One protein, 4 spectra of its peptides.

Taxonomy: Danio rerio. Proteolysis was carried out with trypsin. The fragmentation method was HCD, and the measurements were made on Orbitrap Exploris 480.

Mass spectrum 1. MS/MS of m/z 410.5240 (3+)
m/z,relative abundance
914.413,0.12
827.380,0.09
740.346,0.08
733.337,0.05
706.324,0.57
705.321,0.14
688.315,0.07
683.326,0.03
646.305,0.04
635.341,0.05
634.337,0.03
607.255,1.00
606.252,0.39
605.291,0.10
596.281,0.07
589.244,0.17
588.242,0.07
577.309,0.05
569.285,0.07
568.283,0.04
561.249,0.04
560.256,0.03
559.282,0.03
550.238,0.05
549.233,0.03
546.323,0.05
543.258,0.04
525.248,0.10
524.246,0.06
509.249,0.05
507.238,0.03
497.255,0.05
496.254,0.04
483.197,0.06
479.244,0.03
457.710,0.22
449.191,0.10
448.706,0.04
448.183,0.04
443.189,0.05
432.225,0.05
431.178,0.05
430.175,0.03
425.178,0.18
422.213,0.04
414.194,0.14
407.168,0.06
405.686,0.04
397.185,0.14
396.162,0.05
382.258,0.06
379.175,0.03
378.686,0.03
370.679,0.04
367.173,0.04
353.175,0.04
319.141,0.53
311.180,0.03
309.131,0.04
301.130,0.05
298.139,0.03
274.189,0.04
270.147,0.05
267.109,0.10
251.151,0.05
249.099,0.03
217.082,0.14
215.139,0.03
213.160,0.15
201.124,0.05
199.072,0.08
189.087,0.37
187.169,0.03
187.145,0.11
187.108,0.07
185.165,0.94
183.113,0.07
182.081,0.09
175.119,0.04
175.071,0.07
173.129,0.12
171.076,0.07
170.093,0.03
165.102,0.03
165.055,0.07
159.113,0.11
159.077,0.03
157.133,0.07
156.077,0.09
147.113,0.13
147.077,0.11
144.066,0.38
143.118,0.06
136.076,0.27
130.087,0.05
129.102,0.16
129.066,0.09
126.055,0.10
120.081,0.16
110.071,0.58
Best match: DTVSSGNHIHY
Chance of being right: 99%
Fragment assignments:
m/z 182.081: y1+
m/z 319.141: y2+
m/z 432.225: y3+
m/z 569.285: y4+
m/z 683.326: y5+
m/z 740.346: y6+
m/z 370.679: y6++
m/z 827.380: y7+
m/z 414.194: y7++
m/z 914.413: y8+
m/z 457.710: y8++
m/z 217.082: b2+
m/z 301.130: y2-H2O+
m/z 448.706: y8-H2O++
m/z 199.072: b2-H2O+
m/z 298.139: b3-H2O+
m/z 189.087: a2+
m/z 309.131: internal-GNH
m/z 396.162: internal-SGNH
m/z 422.213: internal-GNHI
m/z 110.071: immonium H
m/z 136.076: immonium Y

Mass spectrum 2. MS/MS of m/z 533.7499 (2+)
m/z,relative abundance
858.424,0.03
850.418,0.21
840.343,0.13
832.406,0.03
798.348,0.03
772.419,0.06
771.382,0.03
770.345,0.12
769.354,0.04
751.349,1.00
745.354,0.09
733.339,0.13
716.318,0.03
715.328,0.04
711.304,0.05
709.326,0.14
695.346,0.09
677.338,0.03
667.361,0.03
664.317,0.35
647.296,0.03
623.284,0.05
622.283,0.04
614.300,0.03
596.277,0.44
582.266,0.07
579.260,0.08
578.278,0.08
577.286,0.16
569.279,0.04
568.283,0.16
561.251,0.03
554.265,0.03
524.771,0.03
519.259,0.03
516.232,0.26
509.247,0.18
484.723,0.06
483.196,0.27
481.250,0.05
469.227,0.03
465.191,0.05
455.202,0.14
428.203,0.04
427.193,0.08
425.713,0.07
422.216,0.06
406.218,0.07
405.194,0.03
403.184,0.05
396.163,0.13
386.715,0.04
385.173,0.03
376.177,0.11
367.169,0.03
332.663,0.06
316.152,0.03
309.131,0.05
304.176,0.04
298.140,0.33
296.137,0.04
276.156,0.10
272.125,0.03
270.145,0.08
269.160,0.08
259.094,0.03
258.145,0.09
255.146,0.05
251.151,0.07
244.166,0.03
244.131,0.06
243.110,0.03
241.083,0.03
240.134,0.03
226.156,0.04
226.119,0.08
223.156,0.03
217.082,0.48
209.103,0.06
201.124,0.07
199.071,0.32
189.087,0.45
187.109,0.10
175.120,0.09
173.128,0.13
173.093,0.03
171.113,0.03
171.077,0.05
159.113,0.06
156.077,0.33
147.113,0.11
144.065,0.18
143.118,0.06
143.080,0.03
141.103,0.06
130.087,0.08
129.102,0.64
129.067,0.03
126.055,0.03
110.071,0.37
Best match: DTVSSGNHIH
Chance of being right: 99%
Fragment assignments:
m/z 156.077: y1+
m/z 269.160: y2+
m/z 406.218: y3+
m/z 577.286: y5+
m/z 664.317: y6+
m/z 332.663: y6++
m/z 751.349: y7+
m/z 376.177: y7++
m/z 850.418: y8+
m/z 425.713: y8++
m/z 217.082: b2+
m/z 316.152: b3+
m/z 403.184: b4+
m/z 798.348: b8+
m/z 251.151: y2-H2O+
m/z 647.296: y6-NH3+
m/z 733.339: y7-H2O+
m/z 367.169: y7-H2O++
m/z 832.406: y8-H2O+
m/z 199.071: b2-H2O+
m/z 298.140: b3-H2O+
m/z 385.173: b4-H2O+
m/z 189.087: a2+
m/z 770.345: a8+
m/z 159.113: internal-VS-CO
m/z 173.128: internal-TV-CO
m/z 187.109: internal-VS
m/z 201.124: internal-TV
m/z 309.131: internal-GNH
m/z 396.163: internal-SGNH
m/z 422.216: internal-GNHI
m/z 110.071: immonium H

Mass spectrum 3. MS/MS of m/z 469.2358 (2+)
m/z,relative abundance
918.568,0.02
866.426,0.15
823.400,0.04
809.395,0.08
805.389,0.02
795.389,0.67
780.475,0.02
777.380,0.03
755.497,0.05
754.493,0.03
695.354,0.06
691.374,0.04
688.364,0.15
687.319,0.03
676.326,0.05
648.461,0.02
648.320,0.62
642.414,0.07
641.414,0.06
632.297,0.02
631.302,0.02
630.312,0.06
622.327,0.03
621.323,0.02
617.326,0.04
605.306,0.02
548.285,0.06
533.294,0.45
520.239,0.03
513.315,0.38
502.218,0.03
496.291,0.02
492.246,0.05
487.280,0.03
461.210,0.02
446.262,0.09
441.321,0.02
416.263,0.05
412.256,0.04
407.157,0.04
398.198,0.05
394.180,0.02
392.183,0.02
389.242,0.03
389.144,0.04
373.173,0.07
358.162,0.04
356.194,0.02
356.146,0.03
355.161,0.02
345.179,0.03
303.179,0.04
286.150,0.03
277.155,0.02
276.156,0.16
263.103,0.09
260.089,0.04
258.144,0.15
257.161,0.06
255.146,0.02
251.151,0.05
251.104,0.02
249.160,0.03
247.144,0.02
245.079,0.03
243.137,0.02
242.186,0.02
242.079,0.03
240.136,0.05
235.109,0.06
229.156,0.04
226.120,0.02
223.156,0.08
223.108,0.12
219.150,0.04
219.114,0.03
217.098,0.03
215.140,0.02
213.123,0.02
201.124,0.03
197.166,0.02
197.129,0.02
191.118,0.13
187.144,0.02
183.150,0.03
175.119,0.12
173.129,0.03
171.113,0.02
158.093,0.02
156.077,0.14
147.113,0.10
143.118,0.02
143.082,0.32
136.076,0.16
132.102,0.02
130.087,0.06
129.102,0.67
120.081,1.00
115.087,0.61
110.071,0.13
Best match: AAFDSGIEK
Chance of being right: 99%
Fragment assignments:
m/z 147.113: y1+
m/z 276.156: y2+
m/z 389.242: y3+
m/z 446.262: y4+
m/z 533.294: y5+
m/z 648.320: y6+
m/z 795.389: y7+
m/z 398.198: y7++
m/z 866.426: y8+
m/z 143.082: b2+
m/z 129.102: y1-H2O+
m/z 130.087: y1-NH3+
m/z 258.144: y2-H2O+
m/z 630.312: y6-H2O+
m/z 777.380: y7-H2O+
m/z 115.087: a2+
m/z 143.118: internal-GI-CO
m/z 171.113: internal-GI
m/z 191.118: internal-AF-CO
m/z 219.114: internal-AF
m/z 235.109: internal-FD-CO
m/z 242.079: internal-DSG-H2O
m/z 260.089: internal-DSG
m/z 263.103: internal-FD
m/z 373.173: internal-DSGI
m/z 407.157: internal-FDSG
m/z 120.081: immonium F

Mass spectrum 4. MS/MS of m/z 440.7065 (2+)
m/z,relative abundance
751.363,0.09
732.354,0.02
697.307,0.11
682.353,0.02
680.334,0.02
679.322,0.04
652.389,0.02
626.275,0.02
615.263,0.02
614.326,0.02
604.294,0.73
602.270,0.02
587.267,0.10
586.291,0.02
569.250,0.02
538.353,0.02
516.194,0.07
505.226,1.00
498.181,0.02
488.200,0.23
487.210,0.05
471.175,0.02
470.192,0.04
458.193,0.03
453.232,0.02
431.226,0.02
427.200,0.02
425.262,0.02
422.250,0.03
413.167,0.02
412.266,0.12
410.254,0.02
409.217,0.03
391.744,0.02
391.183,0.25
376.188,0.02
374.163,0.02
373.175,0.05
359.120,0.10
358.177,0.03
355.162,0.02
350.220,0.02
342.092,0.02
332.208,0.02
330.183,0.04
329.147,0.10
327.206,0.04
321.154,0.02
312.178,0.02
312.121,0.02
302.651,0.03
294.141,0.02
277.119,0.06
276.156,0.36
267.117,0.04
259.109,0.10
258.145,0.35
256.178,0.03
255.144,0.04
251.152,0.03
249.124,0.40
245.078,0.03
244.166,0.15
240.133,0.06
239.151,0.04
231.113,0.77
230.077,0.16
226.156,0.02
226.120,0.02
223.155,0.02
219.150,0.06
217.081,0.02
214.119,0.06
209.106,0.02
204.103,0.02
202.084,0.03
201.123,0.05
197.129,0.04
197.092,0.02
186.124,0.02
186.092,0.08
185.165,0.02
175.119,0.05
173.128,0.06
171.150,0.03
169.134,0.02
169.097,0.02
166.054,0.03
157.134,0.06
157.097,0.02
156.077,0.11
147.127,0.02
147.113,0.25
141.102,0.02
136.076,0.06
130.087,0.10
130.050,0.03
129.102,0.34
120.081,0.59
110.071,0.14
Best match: EFVNDEK
Chance of being right: 99%
Fragment assignments:
m/z 147.113: y1+
m/z 276.156: y2+
m/z 391.183: y3+
m/z 505.226: y4+
m/z 604.294: y5+
m/z 302.651: y5++
m/z 751.363: y6+
m/z 277.119: b2+
m/z 376.188: b3+
m/z 129.102: y1-H2O+
m/z 130.087: y1-NH3+
m/z 258.145: y2-H2O+
m/z 373.175: y3-H2O+
m/z 488.200: y4-NH3+
m/z 587.267: y5-NH3+
m/z 294.141: y5-NH3++
m/z 259.109: b2-H2O+
m/z 358.177: b3-H2O+
m/z 249.124: a2+
m/z 186.124: internal-VN-CO
m/z 202.084: internal-ND-CO
m/z 214.119: internal-VN
m/z 217.081: internal-DE-CO
m/z 230.077: internal-ND
m/z 245.078: internal-DE
m/z 329.147: internal-VND
m/z 359.120: internal-NDE
m/z 120.081: immonium F

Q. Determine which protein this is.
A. Sucrase-isomaltase, intestinal (si, A0AC58HWA7).